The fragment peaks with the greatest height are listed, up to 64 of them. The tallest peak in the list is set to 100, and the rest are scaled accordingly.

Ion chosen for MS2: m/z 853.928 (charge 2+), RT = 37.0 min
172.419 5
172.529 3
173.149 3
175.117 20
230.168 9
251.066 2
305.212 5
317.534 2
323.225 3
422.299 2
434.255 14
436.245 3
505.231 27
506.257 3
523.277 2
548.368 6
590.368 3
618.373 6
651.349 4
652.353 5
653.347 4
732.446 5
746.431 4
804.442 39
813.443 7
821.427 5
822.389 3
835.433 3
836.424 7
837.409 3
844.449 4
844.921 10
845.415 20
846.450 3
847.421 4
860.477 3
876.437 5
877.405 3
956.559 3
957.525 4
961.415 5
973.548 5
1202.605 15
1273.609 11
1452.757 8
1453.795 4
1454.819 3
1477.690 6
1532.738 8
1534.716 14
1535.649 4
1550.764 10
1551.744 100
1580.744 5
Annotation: 175.117: y1, 505.231: y4, 961.415: y8, 1273.609: y11, 434.255: b1, 618.373: b3, 746.431: b4, 860.477: b5, 973.548: b6, 1202.605: b8, 1532.738: b11, 590.368: a3, 844.921: prec-H2O^2, 845.415: prec-NH3^2, 305.212: intact tag
Suggested sequence: [+304.2071]-EALQNINDQSDR
Reliability: confident
PTMs: a TMTpro tag on the N-terminus
Formula: C63[13C]7H116N20[15N]2O27
Calculated monoisotopic mass: 1705.8556 Da
Bond coverage: 7 of 11
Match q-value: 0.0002
Taxon: Bos taurus
Precursor neutral mass: 1705.841 Da

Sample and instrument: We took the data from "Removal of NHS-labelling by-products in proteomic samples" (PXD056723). Species listed for the study: Homo sapiens and Bos taurus. Experimental condition: strain: Expi293; material: cell line tryptic peptides; treatment: Tris quench. Enzyme used for proteolysis: trypsin. Spectra from Orbitrap Ascend, fragmentation method HCD.